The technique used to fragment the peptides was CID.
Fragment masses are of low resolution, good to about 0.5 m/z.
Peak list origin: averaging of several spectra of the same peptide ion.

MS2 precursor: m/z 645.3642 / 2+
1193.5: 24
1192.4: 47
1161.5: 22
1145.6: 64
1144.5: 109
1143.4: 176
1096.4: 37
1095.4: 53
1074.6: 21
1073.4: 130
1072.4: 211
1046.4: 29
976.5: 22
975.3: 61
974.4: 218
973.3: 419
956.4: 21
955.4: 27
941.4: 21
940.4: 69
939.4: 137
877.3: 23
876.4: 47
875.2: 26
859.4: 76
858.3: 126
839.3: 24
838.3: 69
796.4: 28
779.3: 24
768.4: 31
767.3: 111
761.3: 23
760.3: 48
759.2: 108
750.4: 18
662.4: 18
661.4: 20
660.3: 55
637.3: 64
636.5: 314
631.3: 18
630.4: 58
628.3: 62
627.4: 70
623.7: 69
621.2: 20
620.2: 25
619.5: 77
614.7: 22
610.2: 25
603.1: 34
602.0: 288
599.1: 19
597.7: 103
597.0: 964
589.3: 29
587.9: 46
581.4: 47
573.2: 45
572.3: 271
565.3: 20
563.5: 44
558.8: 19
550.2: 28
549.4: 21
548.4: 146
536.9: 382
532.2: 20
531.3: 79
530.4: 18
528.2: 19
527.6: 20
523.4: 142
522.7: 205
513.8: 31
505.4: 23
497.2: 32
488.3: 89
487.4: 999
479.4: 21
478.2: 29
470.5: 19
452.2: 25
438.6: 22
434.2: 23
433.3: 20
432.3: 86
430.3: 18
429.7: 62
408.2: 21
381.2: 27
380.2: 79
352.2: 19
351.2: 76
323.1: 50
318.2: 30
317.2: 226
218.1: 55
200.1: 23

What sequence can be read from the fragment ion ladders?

Precursor record: m/z 645.3642 | charge 2+ | neutral mass 1288.714 Da.

y ions read from the C-terminal end; the starting point is water plus a proton (19.018):
y2 218.1: +199.1 = a mass that would fit A + K/Q
y3 317.2: +99.1 = V
y4 432.3: +115.1 = D
y5 531.3: +99.0 = V
y6 630.4: +99.1 = V
y7 767.3: +136.9 = H
y8 838.3: +71.0 = A
y9 939.4: +101.1 = T
y? 1095.4: +156.0 = a mass that would fit R, or G + V
What remains between the final y ion and the whole peptide (MH+)? 194.3 = a mass that would fit G + H, or P + P

From the N-terminus, the b series, with one proton (1.007) as its origin:
b? 351.2: +350.2 = unidentified residues
b? 452.2: +101.0 = T
b? 523.4: +71.2 = A
b? 660.3: +136.9 = H
b? 759.2: +98.9 = V
b? 858.3: +99.1 = V
b? 973.3: +115.0 = D
b? 1072.4: +99.1 = V
b? 1143.4: +71.0 = A
Remaining mass between the last b ion and MH+ - H2O: 128.3 = K/Q

Result: [194.3 Da][156.0 Da]TAHVVDVA(K/Q), incomplete where a mass is shown.

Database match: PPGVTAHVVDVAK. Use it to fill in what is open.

The gap of 194.3 is PP, calculated 194.106.
The gap of 156.0 is GV, calculated 156.090.
Total: 1288.714 Da calculated, 1288.714 Da from the precursor.

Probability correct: 0.99
Identified fragments:
| m/z | ion |
|---|---|
| 218.1 | y2 |
| 317.2 | y3 |
| 432.3 | y4 |
| 531.3 | y5 |
| 630.4 | y6 |
| 767.3 | y7 |
| 838.3 | y8 |
| 939.4 | y9 |
| 1095.4 | y11 |
| 548.4 | y11²⁺ |
| 597.0 | y12²⁺ |
| 351.2 | b4 |
| 452.2 | b5 |
| 523.4 | b6 |
| 660.3 | b7 |
| 759.2 | b8 |
| 858.3 | b9 |
| 973.3 | b10 |
| 487.4 | b10²⁺ |
| 1072.4 | b11 |
| 536.9 | b11²⁺ |
| 1143.4 | b12 |
| 572.3 | b12²⁺ |
| 200.1 | y2-H2O |
| 434.2 | b5-H2O |
| 955.4 | b10-H2O |
| 323.1 | a4 |
| 636.5 | p-H2O²⁺ |
| 352.2 | b4 iso1 |
| 433.3 | y4 iso1 |
| 532.2 | y5 iso1 |
| 631.3 | y6 iso1 |
| 661.4 | b7 iso1 |
| 760.3 | b8 iso1 |
| 768.4 | y7 iso1 |
| 839.3 | y8 iso1 |
| 859.4 | b9 iso1 |
| 940.4 | y9 iso1 |
| 956.4 | b10-H2O iso1 |
| 974.4 | b10 iso1 |
| 1073.4 | b11 iso1 |
| 1096.4 | y11 iso1 |
| 1144.5 | b12 iso1 |